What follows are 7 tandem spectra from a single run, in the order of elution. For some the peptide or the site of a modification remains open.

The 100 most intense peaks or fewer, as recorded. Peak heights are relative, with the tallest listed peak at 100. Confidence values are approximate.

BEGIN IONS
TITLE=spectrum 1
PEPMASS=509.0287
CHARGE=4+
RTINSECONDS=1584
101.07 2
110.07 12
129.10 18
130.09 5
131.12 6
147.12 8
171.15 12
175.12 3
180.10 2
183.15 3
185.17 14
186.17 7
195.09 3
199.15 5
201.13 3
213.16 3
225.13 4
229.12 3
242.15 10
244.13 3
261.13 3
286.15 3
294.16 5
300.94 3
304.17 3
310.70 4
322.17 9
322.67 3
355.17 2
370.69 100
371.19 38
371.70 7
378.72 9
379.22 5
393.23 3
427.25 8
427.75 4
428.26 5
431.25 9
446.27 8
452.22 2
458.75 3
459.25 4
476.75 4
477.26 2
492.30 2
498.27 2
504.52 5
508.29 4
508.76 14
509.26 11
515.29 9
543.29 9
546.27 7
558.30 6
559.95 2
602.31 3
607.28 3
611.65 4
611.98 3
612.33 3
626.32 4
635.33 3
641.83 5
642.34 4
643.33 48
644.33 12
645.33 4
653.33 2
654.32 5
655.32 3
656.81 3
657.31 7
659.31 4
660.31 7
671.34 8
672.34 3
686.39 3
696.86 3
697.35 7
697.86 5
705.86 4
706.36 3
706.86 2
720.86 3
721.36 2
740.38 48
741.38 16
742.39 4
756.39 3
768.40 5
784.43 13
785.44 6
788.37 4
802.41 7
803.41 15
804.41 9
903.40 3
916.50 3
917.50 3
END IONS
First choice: KVVVGHVVTC[Carbamidomethyl]EQHPNAEK via the M+2 peak (tentative)
Labelled peaks:
ion	m/z
y1-18	129.10
Imm-H	110.07
y1	147.12
y11^2 iso1	657.31
y5	558.30
y1-17	130.09
b6^2	310.70
y11^2	656.81
y10^2	607.28
Imm-Q	101.07

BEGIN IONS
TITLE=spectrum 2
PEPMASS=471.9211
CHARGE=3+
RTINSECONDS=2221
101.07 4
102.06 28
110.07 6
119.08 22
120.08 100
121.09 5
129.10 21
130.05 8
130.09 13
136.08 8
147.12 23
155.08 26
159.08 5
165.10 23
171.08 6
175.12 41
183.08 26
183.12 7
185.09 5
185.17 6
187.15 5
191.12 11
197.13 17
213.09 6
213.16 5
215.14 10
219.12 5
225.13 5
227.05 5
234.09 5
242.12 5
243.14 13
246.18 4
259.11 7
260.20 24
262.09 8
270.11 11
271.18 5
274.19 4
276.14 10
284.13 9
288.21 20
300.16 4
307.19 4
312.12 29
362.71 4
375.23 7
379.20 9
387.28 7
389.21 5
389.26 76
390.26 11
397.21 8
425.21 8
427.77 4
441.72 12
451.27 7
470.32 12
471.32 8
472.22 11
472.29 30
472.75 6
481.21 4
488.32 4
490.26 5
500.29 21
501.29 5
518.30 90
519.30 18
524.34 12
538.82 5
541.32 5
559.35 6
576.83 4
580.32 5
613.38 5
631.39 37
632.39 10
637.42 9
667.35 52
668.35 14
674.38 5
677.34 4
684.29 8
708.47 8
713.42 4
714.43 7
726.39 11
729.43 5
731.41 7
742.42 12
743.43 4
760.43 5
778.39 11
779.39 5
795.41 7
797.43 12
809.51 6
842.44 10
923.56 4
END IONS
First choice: TC[Carbamidomethyl]AGTNTALHLVR (fairly confident)
Organism: Brochothrix thermosphacta | Stretches of unproven order: T1-C2, G4-T5
Labelled peaks:
ion	m/z
y1	175.12
y4	524.34
y5	637.42
y6	708.47
b2	262.09
y3	387.28
Imm-H	110.07
y7	809.51
y10^2	541.32
a2	234.09
y11^2	576.83
y8	923.56
y2	274.19

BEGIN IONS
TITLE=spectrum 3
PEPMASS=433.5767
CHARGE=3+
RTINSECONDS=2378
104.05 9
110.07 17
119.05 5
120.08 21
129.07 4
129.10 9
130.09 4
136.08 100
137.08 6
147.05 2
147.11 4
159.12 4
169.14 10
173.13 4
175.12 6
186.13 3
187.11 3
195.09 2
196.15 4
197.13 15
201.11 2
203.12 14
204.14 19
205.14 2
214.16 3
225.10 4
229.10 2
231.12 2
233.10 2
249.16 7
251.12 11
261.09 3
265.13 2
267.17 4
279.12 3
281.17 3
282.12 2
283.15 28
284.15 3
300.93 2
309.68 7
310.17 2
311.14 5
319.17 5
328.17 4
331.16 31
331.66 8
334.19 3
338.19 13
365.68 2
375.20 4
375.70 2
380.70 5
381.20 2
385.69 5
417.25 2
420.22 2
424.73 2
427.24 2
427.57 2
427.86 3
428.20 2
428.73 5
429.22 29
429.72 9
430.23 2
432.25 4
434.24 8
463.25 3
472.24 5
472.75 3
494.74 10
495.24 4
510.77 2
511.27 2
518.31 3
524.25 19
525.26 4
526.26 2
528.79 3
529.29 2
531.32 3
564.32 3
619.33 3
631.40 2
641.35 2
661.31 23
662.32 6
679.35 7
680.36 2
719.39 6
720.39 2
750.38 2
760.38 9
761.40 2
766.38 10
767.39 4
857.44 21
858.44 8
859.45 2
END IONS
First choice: QILSHGMVLDGK via the M+1 peak (confident)
Organism: Brochothrix thermosphacta | Stretches of unproven order: Q1-I2, G6-M7, V8-L9
Labelled peaks:
ion	m/z
y2	204.14
Imm-H	110.07
Imm-M	104.05
y1-18	129.10
b6-18^2	309.68
y7	719.39
y9^2	472.24
y8^2	428.73
y3	319.17
y1	147.11
y1-17	130.09
b7-18^2	375.20
y2-18	186.13
y2-17	187.11
b5-18^2	281.17
y5	531.32
a2	214.16
y10^2	528.79
b6-17	619.33
y9^2 iso1	472.75
precursor-18^3	427.24
precursor-18^3 iso1	427.57
b8-18^2	424.73
y8-17^2	420.22
y7 iso1	720.39
y10^2 iso1	529.29
b7-17	750.38
b7-18^2 iso1	375.70
y2 iso1	205.14

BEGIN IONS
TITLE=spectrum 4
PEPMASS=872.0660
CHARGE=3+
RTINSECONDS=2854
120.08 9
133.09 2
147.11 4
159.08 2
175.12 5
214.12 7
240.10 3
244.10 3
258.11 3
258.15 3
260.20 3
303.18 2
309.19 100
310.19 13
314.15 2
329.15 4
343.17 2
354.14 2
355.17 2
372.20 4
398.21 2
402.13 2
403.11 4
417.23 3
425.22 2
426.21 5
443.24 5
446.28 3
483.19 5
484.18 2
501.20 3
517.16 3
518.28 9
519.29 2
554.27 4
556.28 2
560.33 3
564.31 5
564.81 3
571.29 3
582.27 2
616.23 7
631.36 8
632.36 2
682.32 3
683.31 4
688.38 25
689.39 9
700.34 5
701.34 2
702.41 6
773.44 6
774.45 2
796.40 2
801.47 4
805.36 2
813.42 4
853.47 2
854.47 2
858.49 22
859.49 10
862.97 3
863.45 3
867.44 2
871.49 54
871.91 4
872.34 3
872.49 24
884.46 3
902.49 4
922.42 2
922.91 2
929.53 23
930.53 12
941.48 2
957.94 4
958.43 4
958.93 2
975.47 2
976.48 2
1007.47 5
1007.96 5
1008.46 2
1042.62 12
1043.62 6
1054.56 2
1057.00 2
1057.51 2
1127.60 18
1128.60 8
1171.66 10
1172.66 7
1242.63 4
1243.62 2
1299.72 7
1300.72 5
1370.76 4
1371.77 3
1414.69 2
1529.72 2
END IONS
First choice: EQNEVVAAYSM[Oxidation]HDFSESLGVNDR via the M+1 peak (fairly confident)
Organism: Brochothrix thermosphacta | Stretches of unproven order: E1-Q2, N3-E4, A8-Y9, S10-F14, S15-D22
Labelled peaks:
ion	m/z
Imm-F	120.08
y18^2	1007.47
b4-18	483.19
y1	175.12
y18^2 iso1	1007.96
y17^2	957.94
y17^2 iso1	958.43
y7-17^2	372.20
b2	258.11
b4	501.20
b2-18	240.10
b3-18	354.14
y19^2 iso1	1057.51
y18^2 iso2	1008.46
y16^2	922.42
y19^2	1057.00
y14^2	805.36
y17^2 iso2	958.93
y9	976.48
y16^2 iso1	922.91
y18-64^2	975.47

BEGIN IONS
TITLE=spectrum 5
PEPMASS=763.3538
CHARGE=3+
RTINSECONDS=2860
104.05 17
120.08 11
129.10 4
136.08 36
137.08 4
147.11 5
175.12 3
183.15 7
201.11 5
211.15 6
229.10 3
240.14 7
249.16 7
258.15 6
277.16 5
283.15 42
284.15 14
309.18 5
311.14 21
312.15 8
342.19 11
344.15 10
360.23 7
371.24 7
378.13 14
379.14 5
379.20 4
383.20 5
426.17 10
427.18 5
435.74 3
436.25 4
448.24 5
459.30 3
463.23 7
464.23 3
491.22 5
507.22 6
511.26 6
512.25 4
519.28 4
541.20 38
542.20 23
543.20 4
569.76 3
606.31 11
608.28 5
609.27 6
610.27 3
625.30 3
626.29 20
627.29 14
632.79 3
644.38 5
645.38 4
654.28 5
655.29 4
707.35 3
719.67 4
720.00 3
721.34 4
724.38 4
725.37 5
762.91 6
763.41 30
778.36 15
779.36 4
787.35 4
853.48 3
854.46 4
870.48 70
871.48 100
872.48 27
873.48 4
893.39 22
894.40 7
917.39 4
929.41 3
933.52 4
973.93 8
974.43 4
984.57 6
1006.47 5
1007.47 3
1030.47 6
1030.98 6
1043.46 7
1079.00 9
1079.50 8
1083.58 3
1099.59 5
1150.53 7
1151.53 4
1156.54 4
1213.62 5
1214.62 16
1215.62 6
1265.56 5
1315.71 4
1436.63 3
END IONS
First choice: MPLIEMHGNN[Deamidated]GSIDGDSAAAMR (confident)
Organism: Brochothrix thermosphacta | Stretches of unproven order: E5-M6, G8-N9, G11-S12, A19-M21
Labelled peaks:
ion	m/z
y9	893.39
Imm-M	104.05
y8	778.36
b3	342.19
y6	606.31
y21^2	1079.00
y21^2 iso1	1079.50
y19^2	973.93
y9 iso1	894.40
y12	1150.53
int. GSI-18	240.14
y20^2	1030.47
y20^2 iso1	1030.98
int. GSI	258.15
y4	448.24
a2	201.11
y13	1265.56
y10	1006.47
y19^2 iso1	974.43
y12 iso1	1151.53
y21^3	719.67
y18^2	917.39
y8 iso1	779.36
b9^2	512.25
y7	721.34
y16^2	787.35
y5	519.28
b2	229.10
y10 iso1	1007.47
y1	175.12
y15	1436.63
b12-18^2	632.79
b10^2	569.76

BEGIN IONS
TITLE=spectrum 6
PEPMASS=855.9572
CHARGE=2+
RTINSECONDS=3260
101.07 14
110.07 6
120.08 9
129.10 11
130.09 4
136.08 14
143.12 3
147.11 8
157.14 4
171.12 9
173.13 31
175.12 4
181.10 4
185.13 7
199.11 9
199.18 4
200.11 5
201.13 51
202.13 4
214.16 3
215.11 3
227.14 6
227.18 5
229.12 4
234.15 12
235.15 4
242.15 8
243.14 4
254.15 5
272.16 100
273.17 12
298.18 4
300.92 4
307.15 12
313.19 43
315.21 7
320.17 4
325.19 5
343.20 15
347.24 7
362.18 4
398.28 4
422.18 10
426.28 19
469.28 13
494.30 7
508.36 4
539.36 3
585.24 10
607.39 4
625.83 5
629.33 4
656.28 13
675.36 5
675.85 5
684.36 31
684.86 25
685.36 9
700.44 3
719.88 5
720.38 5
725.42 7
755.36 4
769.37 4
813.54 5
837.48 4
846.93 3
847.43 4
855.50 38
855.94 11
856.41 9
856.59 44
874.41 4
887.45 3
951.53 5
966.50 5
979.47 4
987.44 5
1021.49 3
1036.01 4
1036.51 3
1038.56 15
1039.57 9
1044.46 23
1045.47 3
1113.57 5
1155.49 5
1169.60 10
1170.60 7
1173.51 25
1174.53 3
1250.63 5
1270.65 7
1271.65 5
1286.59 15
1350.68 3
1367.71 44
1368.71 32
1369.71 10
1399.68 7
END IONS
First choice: SLAAPTMSNTELFLSK via the M+1 peak (confident)
Organism: Brochothrix thermosphacta | Stretches of unproven order: S1-L2, T10-E11
Labelled peaks:
ion	m/z
b3	272.16
b2	201.13
y12	1367.71
y12 iso1	1368.71
a2	173.13
y12^2	684.36
y12^2 iso1	684.86
y9	1038.56
b4	343.20
y2	234.15
b3 iso1	273.17
y1-18	129.10
y10	1169.60
y12 iso2	1369.71
y12^2 iso2	685.36
int. PT	199.11
int. PT-28	171.12
Imm-F	120.08
y9 iso1	1039.57
y1	147.11
y4	494.30
a4	315.21
y3	347.24
y10 iso1	1170.60
int. LA	185.13
y11	1270.65
y13^2	719.88
y8	951.53
y12-18^2	675.36
y11 iso1	1271.65
b3-18	254.15
y13^2 iso1	720.38
b4-18	325.19
y12-18^2 iso1	675.85
y5	607.39
b2 iso1	202.13
y7	837.48
y1-17	130.09
int. EL	243.14
int. PT-18	181.10
int. LA-28	157.14
y12-17	1350.68

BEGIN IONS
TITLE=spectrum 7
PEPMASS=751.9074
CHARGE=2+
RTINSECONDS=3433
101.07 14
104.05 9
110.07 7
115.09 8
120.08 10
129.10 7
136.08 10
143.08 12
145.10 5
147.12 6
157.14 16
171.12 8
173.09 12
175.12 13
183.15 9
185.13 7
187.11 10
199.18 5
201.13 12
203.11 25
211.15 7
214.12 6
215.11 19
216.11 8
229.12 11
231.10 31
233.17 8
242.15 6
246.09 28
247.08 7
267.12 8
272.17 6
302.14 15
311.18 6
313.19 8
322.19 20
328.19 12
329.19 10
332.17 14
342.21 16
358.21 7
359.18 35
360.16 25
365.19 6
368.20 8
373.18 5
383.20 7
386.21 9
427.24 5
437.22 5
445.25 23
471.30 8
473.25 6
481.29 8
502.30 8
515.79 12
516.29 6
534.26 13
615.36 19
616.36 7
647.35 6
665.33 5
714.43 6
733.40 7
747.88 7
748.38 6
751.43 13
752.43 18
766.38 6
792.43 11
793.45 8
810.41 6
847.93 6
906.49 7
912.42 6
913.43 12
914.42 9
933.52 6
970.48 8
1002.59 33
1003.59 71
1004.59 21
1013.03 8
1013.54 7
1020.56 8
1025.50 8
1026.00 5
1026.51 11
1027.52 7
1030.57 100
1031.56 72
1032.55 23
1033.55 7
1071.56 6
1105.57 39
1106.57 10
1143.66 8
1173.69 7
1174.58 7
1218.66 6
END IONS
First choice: MN[Deamidated]LIPTVIEQTSR (fairly confident)
Organism: Brochothrix thermosphacta | Stretches of unproven order: M1-N2, T6-V7, I8-S12
Labelled peaks:
ion	m/z
y9	1030.57
b3	360.16
a4	445.25
a3	332.17
Imm-Q	101.07
y1	175.12
y9^2	515.79
Imm-M	104.05
y10	1143.66
y6	733.40
b2	247.08
y9^2 iso1	516.29
b4	473.25
y8	933.52

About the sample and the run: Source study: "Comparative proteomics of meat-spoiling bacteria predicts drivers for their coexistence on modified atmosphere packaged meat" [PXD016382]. Sample details: material: bacterial cells; medium: meat simulation medium; time: exponential growth phase. Enzyme: trypsin. Fragmentation was carried out by HCD, with Q Exactive HF-X as the instrument.